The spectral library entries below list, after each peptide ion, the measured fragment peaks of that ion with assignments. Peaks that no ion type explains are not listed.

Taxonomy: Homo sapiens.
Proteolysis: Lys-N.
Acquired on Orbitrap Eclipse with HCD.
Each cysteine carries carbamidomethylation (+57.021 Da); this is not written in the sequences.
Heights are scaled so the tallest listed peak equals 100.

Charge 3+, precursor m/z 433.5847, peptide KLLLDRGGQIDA
    187.070|18 y2-18
    205.081|44 y2
    242.186|12 b2
    337.261|9 b3-18
    355.271|15 b3
    427.265|9 b8(2+)
    482.781|37 b9-17(2+)
    491.293|100 b9(2+)
    605.350|14 b11(2+)
    953.588|12 a9
    981.574|40 b9
Certainty: 0.99